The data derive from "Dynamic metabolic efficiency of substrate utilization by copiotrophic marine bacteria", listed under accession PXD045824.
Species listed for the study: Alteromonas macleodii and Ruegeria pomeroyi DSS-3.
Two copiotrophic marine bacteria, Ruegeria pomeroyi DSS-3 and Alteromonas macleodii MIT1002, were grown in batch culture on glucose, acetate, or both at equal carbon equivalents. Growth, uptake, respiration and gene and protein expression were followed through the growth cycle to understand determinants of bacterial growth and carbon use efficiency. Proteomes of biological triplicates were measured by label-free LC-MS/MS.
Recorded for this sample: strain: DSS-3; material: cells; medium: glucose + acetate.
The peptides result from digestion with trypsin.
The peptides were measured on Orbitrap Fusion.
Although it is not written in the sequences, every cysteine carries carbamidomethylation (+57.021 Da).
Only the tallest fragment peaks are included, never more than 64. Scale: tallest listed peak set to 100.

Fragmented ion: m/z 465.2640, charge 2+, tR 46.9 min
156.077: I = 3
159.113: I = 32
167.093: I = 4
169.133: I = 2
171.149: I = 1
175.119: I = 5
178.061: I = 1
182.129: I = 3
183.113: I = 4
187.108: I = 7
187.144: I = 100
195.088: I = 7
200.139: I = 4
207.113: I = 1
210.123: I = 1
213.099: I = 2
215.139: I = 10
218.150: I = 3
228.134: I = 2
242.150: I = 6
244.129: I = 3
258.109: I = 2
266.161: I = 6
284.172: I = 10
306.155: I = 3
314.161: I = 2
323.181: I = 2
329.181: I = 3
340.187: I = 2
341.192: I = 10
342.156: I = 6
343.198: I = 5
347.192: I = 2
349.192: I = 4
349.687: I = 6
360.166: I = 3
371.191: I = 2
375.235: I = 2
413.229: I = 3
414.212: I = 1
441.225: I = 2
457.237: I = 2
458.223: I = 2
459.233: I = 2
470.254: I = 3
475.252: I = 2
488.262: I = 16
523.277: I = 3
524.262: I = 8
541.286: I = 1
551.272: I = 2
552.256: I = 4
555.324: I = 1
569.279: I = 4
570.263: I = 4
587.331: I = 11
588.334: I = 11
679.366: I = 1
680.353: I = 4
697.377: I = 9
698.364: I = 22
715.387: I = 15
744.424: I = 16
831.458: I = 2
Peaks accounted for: 167.093 -> internal GH-CO, 187.144 -> a2, 195.088 -> internal GH, 200.139 -> internal QV-CO, 215.139 -> b2, 228.134 -> internal QV, 242.150 -> internal IQ, 266.161 -> y2-H2O, 284.172 -> y2, 323.181 -> y3-H2O, 341.192 -> y3, 342.156 -> internal FGH, 343.198 -> b3, 349.687 -> y6-NH3 2+, 441.225 -> internal VFGH, 470.254 -> y4-H2O, 488.262 -> y4, 587.331 -> y5, 698.364 -> y6-NH3, 715.387 -> y6
Sequences that fit: {"TIQVFGHK": "99%"}
Modified residues: none | Formula: C43H68N12O11 | Calculated monoisotopic mass: 928.5131 Da | Mass error: +0.4 ppm | Matched intensity: 58% | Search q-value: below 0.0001 | Protein: inorganic diphosphatase (ppaC, Q5LNQ6) | Observed mass: 928.513 Da
Probable co-eluting peptide: SVGVLQEAK (2+), giving 187.108 -> b2, 218.150 -> y2, 244.129 -> b3, 347.192 -> y3, 475.252 -> y4, 588.334 -> y5, 744.424 -> y7